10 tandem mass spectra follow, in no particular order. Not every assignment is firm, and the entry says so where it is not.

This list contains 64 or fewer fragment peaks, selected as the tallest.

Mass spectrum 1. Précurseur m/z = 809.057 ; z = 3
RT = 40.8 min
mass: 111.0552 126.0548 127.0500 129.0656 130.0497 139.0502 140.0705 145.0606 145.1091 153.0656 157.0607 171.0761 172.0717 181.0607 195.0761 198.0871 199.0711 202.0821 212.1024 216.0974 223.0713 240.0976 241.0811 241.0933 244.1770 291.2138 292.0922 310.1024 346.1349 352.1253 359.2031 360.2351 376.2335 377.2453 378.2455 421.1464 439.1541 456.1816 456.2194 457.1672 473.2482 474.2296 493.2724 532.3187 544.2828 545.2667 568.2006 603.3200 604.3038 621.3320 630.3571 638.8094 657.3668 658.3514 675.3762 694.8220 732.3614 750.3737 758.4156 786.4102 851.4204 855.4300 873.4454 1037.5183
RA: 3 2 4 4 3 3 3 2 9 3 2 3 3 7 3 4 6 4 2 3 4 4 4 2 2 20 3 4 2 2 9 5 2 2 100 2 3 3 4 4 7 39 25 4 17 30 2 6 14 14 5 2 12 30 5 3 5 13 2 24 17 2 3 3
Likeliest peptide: (+144.10)-VDN(+0.98)ALQSGNSQESVTEQDSK(+144.10) (confidence 90%); alternatively (+144.10)-VDNALQ(+0.98)SGNSQESVTEQDSK(+144.10) (confidence 5%)
Too few site-determining ions to place the modification firmly.
Measured neutral mass: 2424.149 Da
Annotated peaks for the first candidate:
m/z 378.2455: y2
m/z 474.2296: b3
m/z 545.2667: b4
m/z 658.3514: b5
m/z 493.2724: y3
m/z 786.4102: b6
m/z 291.2138: y1
m/z 851.4204: y6
m/z 604.3038: y4-NH3
m/z 621.3320: y4
m/z 750.3737: y5
m/z 359.2031: b2
m/z 145.1091: cleaved tag
m/z 603.3200: y4-H2O
m/z 732.3614: y5-H2O
m/z 360.2351: y2-H2O
m/z 630.3571: a5
m/z 127.0500: SG-H2O internal
m/z 202.0821: NS internal
m/z 456.2194: b3-H2O
m/z 198.0871: QS-H2O internal
m/z 873.4454: b7
m/z 216.0974: QS internal
m/z 1037.5183: y8
m/z 172.0717: GN internal
m/z 145.0606: SG internal
m/z 855.4300: b7-H2O
m/z 244.1770: b1
m/z 638.8094: y10-H2O++
m/z 758.4156: a6
m/z 346.1349: SGNS internal

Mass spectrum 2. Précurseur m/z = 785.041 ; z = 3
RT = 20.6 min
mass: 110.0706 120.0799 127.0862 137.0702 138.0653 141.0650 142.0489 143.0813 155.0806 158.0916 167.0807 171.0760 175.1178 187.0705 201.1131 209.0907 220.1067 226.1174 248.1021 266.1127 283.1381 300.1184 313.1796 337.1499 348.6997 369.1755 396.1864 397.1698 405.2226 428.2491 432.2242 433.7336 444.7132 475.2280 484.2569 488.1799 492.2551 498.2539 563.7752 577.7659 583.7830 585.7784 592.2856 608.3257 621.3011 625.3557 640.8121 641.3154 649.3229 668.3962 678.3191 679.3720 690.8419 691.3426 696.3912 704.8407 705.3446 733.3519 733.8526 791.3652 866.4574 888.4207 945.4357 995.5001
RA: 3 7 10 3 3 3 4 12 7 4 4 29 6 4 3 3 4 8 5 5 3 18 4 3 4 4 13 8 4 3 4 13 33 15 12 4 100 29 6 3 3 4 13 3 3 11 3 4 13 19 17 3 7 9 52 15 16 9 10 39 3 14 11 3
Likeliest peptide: (+144.10)-RGPP(+15.99)GAP(+15.99)GEMGPQGPP(+15.99)GEP(+15.99)GFR (confidence 70%); alternatively something unlisted (confidence 30%)
Measured neutral mass: 2352.101 Da
Annotated peaks:
m/z 492.2551: y4
m/z 696.3912: b6
m/z 791.3652: y7
m/z 444.7132: y8++
m/z 171.0760: P(+15.99)G internal
m/z 498.2539: b9++
m/z 668.3962: a6
m/z 300.1184: P(+15.99)GE internal
m/z 678.3191: y6
m/z 705.3446: b13++ 13C
m/z 475.2280: y4-NH3
m/z 704.8407: b13++
m/z 888.4207: y8
m/z 592.2856: b11++
m/z 396.1864: y7++
m/z 433.7336: b8++
m/z 143.0813: P(+15.99)G-CO internal
m/z 945.4357: y9
m/z 625.3557: b5
m/z 127.0862: GP-CO internal
m/z 733.8526: b14++ 13C
m/z 733.3519: b14++
m/z 397.1698: PP(+15.99)GE internal
m/z 226.1174: PQ internal
m/z 120.0799: imm F
m/z 155.0806: GP internal
m/z 175.1178: y1
m/z 563.7752: b10++
m/z 313.1796: b5++
m/z 488.1799: P(+15.99)GEMG internal
m/z 348.6997: b6++
m/z 641.3154: b12++ 13C
m/z 585.7784: y11++
m/z 187.0705: GE internal
m/z 158.0916: y1-NH3
m/z 405.2226: b7++
m/z 621.3011: y5
m/z 283.1381: GPQ internal
m/z 608.3257: b5-NH3
m/z 866.4574: b8
m/z 640.8121: b12++
m/z 995.5001: b9

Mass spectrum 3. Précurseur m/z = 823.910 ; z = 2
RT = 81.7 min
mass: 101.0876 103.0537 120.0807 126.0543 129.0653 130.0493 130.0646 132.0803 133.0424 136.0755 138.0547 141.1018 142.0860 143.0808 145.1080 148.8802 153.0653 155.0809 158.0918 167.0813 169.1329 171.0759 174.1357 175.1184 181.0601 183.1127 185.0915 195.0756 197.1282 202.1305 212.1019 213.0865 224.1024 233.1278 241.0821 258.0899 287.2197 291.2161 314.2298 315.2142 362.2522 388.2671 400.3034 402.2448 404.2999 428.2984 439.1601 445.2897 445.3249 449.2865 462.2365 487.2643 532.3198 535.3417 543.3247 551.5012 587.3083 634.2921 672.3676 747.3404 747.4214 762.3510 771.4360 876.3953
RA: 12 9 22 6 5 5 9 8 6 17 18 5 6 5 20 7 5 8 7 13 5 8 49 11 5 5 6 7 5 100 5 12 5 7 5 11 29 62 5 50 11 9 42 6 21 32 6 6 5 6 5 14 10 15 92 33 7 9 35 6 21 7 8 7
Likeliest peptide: (+144.10)-GLIDEVNQD(-18.01)FTNR (confidence 70%); alternatively (+144.10)-GLIDEVNQDFT(-18.01)NR (confidence 15%); alternatively something unlisted (confidence 15%)
Too few site-determining ions to place the modification firmly.
Measured neutral mass: 1645.805 Da
Annotated peaks for the first candidate:
m/z 202.1305: b1
m/z 543.3247: b4
m/z 315.2142: b2
m/z 174.1357: a1
m/z 400.3034: a3
m/z 672.3676: b5
m/z 428.2984: b3
m/z 287.2197: a2
m/z 120.0807: imm F
m/z 145.1080: cleaved tag
m/z 175.1184: y1
m/z 634.2921: y5
m/z 771.4360: b6
m/z 876.3953: y7
m/z 762.3510: y6
m/z 158.0918: y1-NH3

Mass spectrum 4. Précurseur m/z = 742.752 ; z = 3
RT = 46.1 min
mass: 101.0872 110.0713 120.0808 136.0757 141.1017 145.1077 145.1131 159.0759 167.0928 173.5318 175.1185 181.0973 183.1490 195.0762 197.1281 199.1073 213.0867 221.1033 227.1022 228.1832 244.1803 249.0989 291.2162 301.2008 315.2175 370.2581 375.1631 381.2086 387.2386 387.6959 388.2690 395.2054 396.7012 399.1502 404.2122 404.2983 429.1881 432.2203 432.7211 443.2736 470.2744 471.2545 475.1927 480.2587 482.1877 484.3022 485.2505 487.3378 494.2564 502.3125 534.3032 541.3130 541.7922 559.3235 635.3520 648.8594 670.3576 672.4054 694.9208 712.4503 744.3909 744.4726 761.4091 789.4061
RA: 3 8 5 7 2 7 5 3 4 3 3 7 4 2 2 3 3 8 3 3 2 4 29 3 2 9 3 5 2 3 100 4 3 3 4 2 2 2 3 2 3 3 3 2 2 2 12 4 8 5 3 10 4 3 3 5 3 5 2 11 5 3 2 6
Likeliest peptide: no peptide assigned
Measured neutral mass: 2225.234 Da

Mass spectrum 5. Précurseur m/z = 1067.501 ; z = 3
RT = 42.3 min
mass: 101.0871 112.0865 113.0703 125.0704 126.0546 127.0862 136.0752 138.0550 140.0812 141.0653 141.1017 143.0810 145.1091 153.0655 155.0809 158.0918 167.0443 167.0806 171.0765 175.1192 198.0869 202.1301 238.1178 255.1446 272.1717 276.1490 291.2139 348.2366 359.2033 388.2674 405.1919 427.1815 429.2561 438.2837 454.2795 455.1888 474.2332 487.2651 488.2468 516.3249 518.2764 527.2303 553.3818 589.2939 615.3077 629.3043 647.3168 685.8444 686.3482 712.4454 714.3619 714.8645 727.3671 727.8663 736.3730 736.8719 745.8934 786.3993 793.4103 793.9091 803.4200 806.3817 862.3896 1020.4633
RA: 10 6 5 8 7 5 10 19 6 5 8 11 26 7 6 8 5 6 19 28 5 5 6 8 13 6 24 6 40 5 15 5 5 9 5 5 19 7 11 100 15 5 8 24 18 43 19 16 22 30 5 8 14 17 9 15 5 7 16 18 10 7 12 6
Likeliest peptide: (+144.10)-MELERPGGNEITRGGSTSYGTGSETESPR via the M+1 peak (confidence 85%); alternatively something unlisted (confidence 15%)
Measured neutral mass: 3199.481 Da (M+1 peak)
Annotated peaks:
m/z 629.3043: b10++
m/z 359.2033: y3
m/z 175.1192: y1
m/z 145.1091: cleaved tag
m/z 589.2939: y5
m/z 686.3482: b11++ 13C
m/z 647.3168: b4
m/z 727.8663: b12-H2O++ 13C
m/z 685.8444: b11++
m/z 405.1919: b2
m/z 736.8719: b12++ 13C
m/z 518.2764: b3
m/z 727.3671: b12-H2O++
m/z 272.1717: y2
m/z 862.3896: y8
m/z 488.2468: y4
m/z 136.0752: imm Y
m/z 803.4200: b5
m/z 736.3730: b12++
m/z 255.1446: y2-NH3
m/z 158.0918: y1-NH3
m/z 786.3993: b5-NH3
m/z 276.1490: b1
m/z 1020.4633: y10
m/z 112.0865: imm R-NH3
m/z 455.1888: PGGNE internal

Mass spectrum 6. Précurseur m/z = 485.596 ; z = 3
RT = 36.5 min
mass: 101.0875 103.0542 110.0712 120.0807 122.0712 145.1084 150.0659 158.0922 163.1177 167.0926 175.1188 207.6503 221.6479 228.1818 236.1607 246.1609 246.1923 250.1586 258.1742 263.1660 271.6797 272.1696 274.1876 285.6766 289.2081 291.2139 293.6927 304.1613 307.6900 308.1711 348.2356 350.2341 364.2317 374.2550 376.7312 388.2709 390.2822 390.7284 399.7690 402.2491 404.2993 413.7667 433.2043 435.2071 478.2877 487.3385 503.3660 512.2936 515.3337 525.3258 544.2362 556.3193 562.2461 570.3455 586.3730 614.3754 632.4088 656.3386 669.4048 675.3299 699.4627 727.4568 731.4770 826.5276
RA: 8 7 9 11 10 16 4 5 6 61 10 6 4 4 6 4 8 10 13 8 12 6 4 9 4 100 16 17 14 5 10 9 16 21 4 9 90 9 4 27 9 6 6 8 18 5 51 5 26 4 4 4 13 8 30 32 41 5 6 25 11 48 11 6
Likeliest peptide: (+144.10)-TGVLAH(+57.02)LEEER (confidence 90%)
Measured neutral mass: 1453.766 Da
Annotated peaks:
m/z 586.3730: b5
m/z 402.2491: b3
m/z 515.3337: b4
m/z 675.3299: y5
m/z 374.2550: a3
m/z 304.1613: y2
m/z 145.1084: cleaved tag
m/z 562.2461: y4
m/z 175.1188: y1
m/z 110.0712: imm H
m/z 390.7284: b6++
m/z 435.2071: y6++
m/z 433.2043: y3
m/z 158.0922: y1-NH3
m/z 487.3385: a4
m/z 544.2362: y4-H2O
m/z 246.1609: b1

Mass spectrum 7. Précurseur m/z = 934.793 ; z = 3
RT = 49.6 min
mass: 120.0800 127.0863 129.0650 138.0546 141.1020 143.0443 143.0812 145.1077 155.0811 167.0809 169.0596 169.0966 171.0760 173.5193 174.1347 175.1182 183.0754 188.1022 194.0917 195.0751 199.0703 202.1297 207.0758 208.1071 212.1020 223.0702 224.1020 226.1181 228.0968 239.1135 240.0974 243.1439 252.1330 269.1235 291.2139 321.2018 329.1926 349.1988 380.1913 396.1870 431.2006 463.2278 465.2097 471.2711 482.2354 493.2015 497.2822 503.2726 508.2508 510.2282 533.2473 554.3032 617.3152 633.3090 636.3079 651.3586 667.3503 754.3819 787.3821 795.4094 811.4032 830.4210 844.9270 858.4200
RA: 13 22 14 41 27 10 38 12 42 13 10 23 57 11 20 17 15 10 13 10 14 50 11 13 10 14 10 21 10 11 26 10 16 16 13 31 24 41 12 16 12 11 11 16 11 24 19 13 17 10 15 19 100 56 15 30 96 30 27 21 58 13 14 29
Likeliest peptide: (+144.10)-GFPGNP(+15.99)GAP(+15.99)GSPGPAGQQGAIGSP(+15.99)GPAGPR (confidence 15%); alternatively (+144.10)-GFPGNP(+15.99)GAPGSP(+15.99)GPAGQQGAIGSP(+15.99)GPAGPR (confidence 15%); alternatively something unlisted (confidence 70%)
Too few site-determining ions to place the modification firmly.
Measured neutral mass: 2801.357 Da
Annotated peaks for the first candidate:
m/z 617.3152: b5
m/z 667.3503: y7
m/z 811.4032: y9
m/z 171.0760: P(+15.99)G internal
m/z 202.1297: b1
m/z 155.0811: PG internal
m/z 349.1988: b2
m/z 143.0812: P(+15.99)G-CO internal
m/z 321.2018: a2
m/z 754.3819: y8
m/z 858.4200: b8
m/z 141.1020: PA-CO internal
m/z 787.3821: b7
m/z 329.1926: y3
m/z 169.0966: PA internal
m/z 127.0863: PG-CO internal
m/z 226.1181: GPA internal
m/z 174.1347: a1
m/z 497.2822: y5
m/z 554.3032: y6
m/z 175.1182: y1
m/z 508.2508: PGPAGQ internal
m/z 252.1330: PGP internal
m/z 269.1235: PGN internal
m/z 396.1870: P(+15.99)GPAG internal
m/z 129.0650: GA internal
m/z 120.0800: imm F
m/z 830.4210: a8
m/z 503.2726: b4
m/z 145.1077: cleaved tag
m/z 380.1913: PGPAG internal
m/z 482.2354: PAGQQ internal
m/z 510.2282: PGNP(+15.99)GA internal
m/z 228.0968: NP(+15.99) internal

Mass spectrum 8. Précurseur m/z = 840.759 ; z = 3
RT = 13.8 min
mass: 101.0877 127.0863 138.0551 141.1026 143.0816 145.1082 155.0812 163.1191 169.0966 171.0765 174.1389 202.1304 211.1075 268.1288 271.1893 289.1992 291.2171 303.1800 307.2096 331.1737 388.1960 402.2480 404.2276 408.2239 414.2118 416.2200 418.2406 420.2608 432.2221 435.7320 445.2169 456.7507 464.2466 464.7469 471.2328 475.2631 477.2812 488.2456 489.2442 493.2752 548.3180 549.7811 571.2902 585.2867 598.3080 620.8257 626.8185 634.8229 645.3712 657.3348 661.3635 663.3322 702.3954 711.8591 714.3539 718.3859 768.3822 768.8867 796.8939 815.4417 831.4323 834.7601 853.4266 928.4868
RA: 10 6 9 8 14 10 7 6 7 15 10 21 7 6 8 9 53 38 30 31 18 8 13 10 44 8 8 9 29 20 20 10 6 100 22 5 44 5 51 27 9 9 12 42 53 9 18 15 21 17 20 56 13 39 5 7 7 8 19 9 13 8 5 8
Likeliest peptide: (+144.10)-GETGPAGRP(+15.99)GEVGPP(+15.99)GPP(+15.99)GP(+15.99)AGEK(+144.10) (confidence 60%); alternatively (+144.10)-GETGPAGRP(+15.99)GEVGPP(+15.99)GP(+15.99)P(+15.99)GPAGEK(+144.10) (confidence 10%); alternatively something unlisted (confidence 30%)
Too few site-determining ions to place the modification firmly.
Measured neutral mass: 2519.255 Da
Annotated peaks for the first candidate:
m/z 464.7469: y8++
m/z 663.3322: b13++
m/z 598.3080: y11++
m/z 291.2171: y1
m/z 489.2442: b4
m/z 477.2812: y3
m/z 414.2118: b3-H2O
m/z 585.2867: b11++
m/z 711.8591: b14++
m/z 303.1800: a2
m/z 331.1737: b2
m/z 432.2221: b3
m/z 471.2328: b4-H2O
m/z 202.1304: b1
m/z 435.7320: b8++
m/z 661.3635: y5
m/z 796.8939: b16++
m/z 626.8185: y12++
m/z 657.3348: b6
m/z 171.0765: P(+15.99)G internal
m/z 634.8229: b12++
m/z 143.0816: P(+15.99)G-CO internal
m/z 831.4323: y7
m/z 404.2276: a3
m/z 174.1389: a1
m/z 145.1082: cleaved tag
m/z 548.3180: y4
m/z 420.2608: y2
m/z 549.7811: y10++
m/z 416.2200: y7++
m/z 834.7601: precursor-H2O+++
m/z 402.2480: y2-H2O
m/z 768.8867: b15++ 13C
m/z 928.4868: y8
m/z 141.1026: PA-CO internal
m/z 768.3822: b15++
m/z 169.0966: PA internal
m/z 211.1075: PP(+15.99) internal
m/z 155.0812: GP internal
m/z 718.3859: y6
m/z 127.0863: GP-CO internal
m/z 268.1288: GPP(+15.99) internal
m/z 853.4266: b8-NH3
m/z 714.3539: b7

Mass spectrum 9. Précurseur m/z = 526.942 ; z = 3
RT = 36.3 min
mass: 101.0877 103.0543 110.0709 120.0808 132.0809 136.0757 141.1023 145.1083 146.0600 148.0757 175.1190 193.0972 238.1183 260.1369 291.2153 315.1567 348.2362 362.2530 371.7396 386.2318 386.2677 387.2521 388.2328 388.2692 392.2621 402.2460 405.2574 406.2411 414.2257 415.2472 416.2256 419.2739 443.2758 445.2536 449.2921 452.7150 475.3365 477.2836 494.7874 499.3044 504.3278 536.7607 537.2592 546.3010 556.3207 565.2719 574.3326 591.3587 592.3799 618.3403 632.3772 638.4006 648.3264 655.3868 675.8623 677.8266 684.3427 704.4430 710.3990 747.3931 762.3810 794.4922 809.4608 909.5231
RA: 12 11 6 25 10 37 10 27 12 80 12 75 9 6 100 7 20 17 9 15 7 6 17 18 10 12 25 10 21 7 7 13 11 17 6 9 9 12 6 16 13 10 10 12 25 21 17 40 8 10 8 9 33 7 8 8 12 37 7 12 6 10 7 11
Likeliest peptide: (+144.10)-QGFGNVATNTD(-18.01)GK(+144.10) (confidence 85%); alternatively something unlisted (confidence 15%)
Measured neutral mass: 1577.804 Da
Annotated peaks:
m/z 291.2153: y1
m/z 648.3264: b5
m/z 145.1083: cleaved tag
m/z 120.0808: imm F
m/z 348.2362: y2
m/z 445.2536: y3
m/z 747.3931: b6
m/z 546.3010: y4

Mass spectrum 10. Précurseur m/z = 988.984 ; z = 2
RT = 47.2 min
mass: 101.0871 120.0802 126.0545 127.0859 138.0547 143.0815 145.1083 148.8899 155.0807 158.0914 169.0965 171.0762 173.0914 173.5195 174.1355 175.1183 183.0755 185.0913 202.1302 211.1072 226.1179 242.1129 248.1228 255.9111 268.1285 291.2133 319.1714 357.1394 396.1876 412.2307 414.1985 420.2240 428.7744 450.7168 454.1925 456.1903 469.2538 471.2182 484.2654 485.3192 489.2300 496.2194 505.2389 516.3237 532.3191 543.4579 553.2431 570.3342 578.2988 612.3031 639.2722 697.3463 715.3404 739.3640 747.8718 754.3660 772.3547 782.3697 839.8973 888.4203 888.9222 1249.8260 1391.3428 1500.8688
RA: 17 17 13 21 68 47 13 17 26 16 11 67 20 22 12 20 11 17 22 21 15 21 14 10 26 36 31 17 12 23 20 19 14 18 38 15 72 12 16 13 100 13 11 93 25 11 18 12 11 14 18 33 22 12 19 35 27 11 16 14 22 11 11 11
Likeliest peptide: (+144.10)-GPP(+15.99)GPMGPP(+15.99)GLAGPP(+15.99)GESGR (confidence 65%); alternatively something unlisted (confidence 35%)
Measured neutral mass: 1975.953 Da
Annotated peaks:
m/z 469.2538: b4
m/z 754.3660: b7
m/z 697.3463: b6
m/z 319.1714: y3
m/z 772.3547: y8
m/z 268.1285: PP(+15.99)G internal
m/z 412.2307: b3
m/z 202.1302: b1
m/z 715.3404: y7
m/z 888.9222: y19++ 13C
m/z 175.1183: y1
m/z 553.2431: PP(+15.99)GPMG internal
m/z 158.0914: y1-NH3
m/z 839.8973: y18++
m/z 226.1179: AGP internal
m/z 456.1903: P(+15.99)GPMG internal
m/z 612.3031: y13++
m/z 888.4203: y19++
m/z 145.1083: cleaved tag
m/z 496.2194: PP(+15.99)GPM internal
m/z 174.1355: a1
m/z 505.2389: y5

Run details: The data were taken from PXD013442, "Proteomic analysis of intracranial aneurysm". The sample under study is from Homo sapiens. Sample conditions: material: brain vessel tissue; groups in itraq mix: control and three intracranial aneurysm subgroups (pooled). Protease for the digest: trypsin. Spectra were acquired by HCD fragmentation; the instrument was LTQ Orbitrap.